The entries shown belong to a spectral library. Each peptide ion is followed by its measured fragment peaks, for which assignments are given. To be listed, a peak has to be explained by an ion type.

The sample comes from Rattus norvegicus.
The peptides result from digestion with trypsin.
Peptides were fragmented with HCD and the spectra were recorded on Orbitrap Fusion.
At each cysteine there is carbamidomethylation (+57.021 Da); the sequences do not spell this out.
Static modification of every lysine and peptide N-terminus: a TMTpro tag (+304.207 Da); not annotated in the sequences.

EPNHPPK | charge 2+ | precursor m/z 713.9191
305.214/1988 (cleaved tag)
349.161/572 (int. PNH)
406.262/1024 (a1)
434.257/5839 (b1)
451.319/3501 (y1)
497.294/288 (y6++)
548.372/2907 (y2)
617.358/357 (a3)
627.414/388 (y3-H2O)
645.352/1882 (b3)
645.425/9999 (y3)
754.416/1908 (a4)
765.384/274 (b4-NH3)
782.411/2478 (b4)
782.484/685 (y4)
993.579/1017 (y6)
How sure: 0.90

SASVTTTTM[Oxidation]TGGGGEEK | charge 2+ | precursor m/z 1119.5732
305.214/6186 (cleaved tag)
392.247/5987 (b1)
451.320/9999 (y1)
463.284/3533 (b2)
532.306/2234 (b3-H2O)
550.315/7062 (b3)
562.351/1947 (y2-H2O)
580.362/2299 (y2)
631.372/1691 (b4-H2O)
649.384/8310 (b4)
750.432/5713 (b5)
766.427/2042 (y4)
823.444/2624 (y5)
833.469/1932 (b6-H2O)
851.480/2701 (b6)
880.466/2236 (y6)
937.491/5435 (y7)
1035.566/1841 (b8-H2O)
1038.538/2485 (y8)
1087.573/9551 (p-CH4SO++)
1121.573/3016 (y9-CH4SO)
1222.619/1847 (y10-CH4SO)
1323.672/2272 (y11-CH4SO)
1424.723/1930 (y12-CH4SO)
1525.757/2079 (y13-CH4SO)
How sure: 0.99

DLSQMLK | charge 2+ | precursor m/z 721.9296
201.123/154 (int. LS)
216.098/435 (int. SQ)
305.214/2712 (cleaved tag)
311.171/159 (int. LSQ-H2O)
329.182/429 (int. LSQ)
347.138/444 (int. SQM)
420.241/9999 (b1)
451.320/8879 (y1)
460.222/373 (int. LSQM)
505.331/878 (a2)
533.326/3185 (b2)
564.404/4469 (y2)
592.363/652 (a3)
602.347/657 (b3-H2O)
620.357/3020 (b3)
695.444/3284 (y3)
712.924/261 (p-H2O++)
713.420/340 (p-NH3++)
730.406/1131 (b4-H2O)
748.416/6083 (b4)
805.491/252 (y4-H2O)
806.477/544 (y4-NH3)
823.503/1313 (y4)
851.462/1337 (a5)
861.447/291 (b5-H2O)
879.457/5373 (b5)
910.535/1910 (y5)
964.545/499 (a6)
992.540/3175 (b6)
1023.619/1789 (y6)
How sure: 0.85
Lower-ranked matches: DLSQMIK (0.15)

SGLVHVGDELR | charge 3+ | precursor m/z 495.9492
145.060/167 (int. GD-CO)
157.108/137 (y1-H2O)
158.092/1161 (y1-NH3)
173.056/510 (int. GD)
175.119/3576 (y1)
209.140/2544 (int. VH-CO)
215.139/232 (int. EL-CO)
237.134/2062 (int. VH)
243.134/202 (int. EL)
245.077/392 (int. DE)
271.176/921 (y2-NH3)
272.124/476 (int. VGD)
288.203/4653 (y2)
302.098/1078 (int. GDE)
305.214/967 (cleaved tag)
364.251/181 (a1)
392.246/1165 (b1)
399.235/274 (y3-H2O)
399.743/871 (b5++)
400.219/173 (y3-NH3)
401.166/373 (int. VGDE)
409.183/482 (int. HVGD)
413.214/906 (y7++)
415.182/169 (int. GDEL)
417.245/3574 (y3)
421.273/135 (a2)
431.257/393 (b2-H2O)
449.268/4516 (b2)
515.246/221 (y4-NH3)
532.272/452 (y4)
534.357/3708 (a3)
535.301/197 (b8++)
562.351/9999 (b3)
572.267/342 (y5-NH3)
589.293/5107 (y5)
633.425/1262 (a4)
661.420/6835 (b4)
671.334/180 (y6-NH3)
688.362/4941 (y6)
808.396/197 (y7-NH3)
825.420/1814 (y7)
924.489/428 (y8)
925.491/496 (y8 isotope)
1094.593/142 (y10)
1095.596/157 (y10 isotope)
How sure: 0.99

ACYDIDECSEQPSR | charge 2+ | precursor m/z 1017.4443
158.092/477 (y1-NH3)
175.119/2633 (y1)
185.092/565 (int. PS)
199.071/267 (int. SE-H2O)
217.082/385 (int. SE)
229.118/297 (int. DI)
245.077/586 (int. DE)
245.124/684 (y2-NH3)
248.070/284 (int. CS)
262.151/341 (y2)
290.081/241 (int. EC)
296.106/478 (int. CY-CO)
305.214/2414 (cleaved tag)
324.101/395 (int. CY)
341.193/331 (y3-H2O)
342.177/4468 (y3-NH3)
348.256/2941 (a1)
359.102/251 (int. ECS-H2O)
359.204/3116 (y3)
376.251/5867 (b1)
377.113/277 (int. ECS)
405.108/586 (int. DEC)
439.128/1067 (int. CYD)
469.251/933 (y4-H2O)
470.235/1456 (y4-NH3)
487.262/4679 (y4)
505.171/382 (int. CSEQ)
508.287/1017 (a2)
536.282/1904 (b2)
616.305/708 (y5)
671.350/743 (a3)
699.345/1167 (b3)
703.337/1366 (y6)
814.372/5906 (b4)
845.358/304 (y7-H2O)
846.344/310 (y7-NH3)
863.367/3023 (y7)
899.462/307 (a5)
927.457/1815 (b5)
974.400/1087 (y8-H2O)
975.385/310 (y8-NH3)
992.409/9999 (y8)
1008.442/584 (p-H2O++)
1042.483/2970 (b6)
1090.411/406 (y9-NH3)
1107.437/1410 (y9)
1171.526/1288 (b7)
1202.510/246 (y10-H2O)
1203.493/356 (y10-NH3)
1220.520/6196 (y10)
1317.537/268 (y11-H2O)
1318.526/295 (y11-NH3)
1331.558/439 (b8)
1335.545/1259 (y11)
1418.592/250 (b9)
1498.611/952 (y12)
1529.619/287 (b10-H2O)
1547.631/483 (b10)
1658.639/1292 (y13)
1675.688/259 (b11)
How sure: 0.99